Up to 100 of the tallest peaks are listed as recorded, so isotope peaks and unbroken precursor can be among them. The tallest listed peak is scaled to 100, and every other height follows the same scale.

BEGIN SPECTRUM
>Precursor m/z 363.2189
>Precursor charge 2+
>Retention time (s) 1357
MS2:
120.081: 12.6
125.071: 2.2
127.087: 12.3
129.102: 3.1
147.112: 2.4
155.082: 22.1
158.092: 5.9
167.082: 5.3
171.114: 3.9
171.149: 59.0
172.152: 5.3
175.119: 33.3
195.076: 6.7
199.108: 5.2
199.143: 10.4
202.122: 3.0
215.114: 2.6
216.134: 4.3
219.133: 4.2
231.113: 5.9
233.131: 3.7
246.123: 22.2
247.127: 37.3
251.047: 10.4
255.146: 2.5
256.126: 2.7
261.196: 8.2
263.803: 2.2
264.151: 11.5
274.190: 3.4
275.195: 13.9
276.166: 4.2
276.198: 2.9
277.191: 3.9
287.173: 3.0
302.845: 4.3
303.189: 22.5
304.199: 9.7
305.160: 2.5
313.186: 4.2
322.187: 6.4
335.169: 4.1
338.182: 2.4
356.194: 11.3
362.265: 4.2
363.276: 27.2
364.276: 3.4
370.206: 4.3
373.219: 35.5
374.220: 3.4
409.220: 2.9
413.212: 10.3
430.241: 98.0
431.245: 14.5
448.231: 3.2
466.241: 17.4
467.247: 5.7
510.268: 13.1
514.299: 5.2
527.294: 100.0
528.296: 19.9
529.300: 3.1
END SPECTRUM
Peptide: VVPGPTR
Confidence: 0.99
PTMs: none | Error: +0.1 ppm | Bonds covered: 5 of 6 | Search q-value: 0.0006 | Neutral mass: 724.423 Da | Order taken from the database: none
Marked peaks:
mz,ion
127.09,internal-PG-CO
155.08,internal-PG
158.09,y(1)-NH3
171.11,internal-PT-CO
171.15,a(2)
172.15,a(2) isotope
175.12,y(1)
199.11,internal-PT
199.14,b(2)
255.15,y(5)-H2O++
264.15,y(5)++
276.17,y(2)
356.19,y(3)-NH3
373.22,y(3)
374.22,y(3) isotope
413.21,y(4)-NH3
430.24,y(4)
431.25,y(4) isotope
510.27,y(5)-NH3
527.29,y(5)
528.30,y(5) isotope
529.30,y(5) 2nd isotope

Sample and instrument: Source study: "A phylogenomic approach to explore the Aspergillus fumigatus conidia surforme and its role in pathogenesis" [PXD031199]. Conditions of this sample: material: conidial surface peptides (trypsin shaving); medium: potato dextrose agar. Protease used: trypsin. Mass spectrometer used: Q Exactive HF.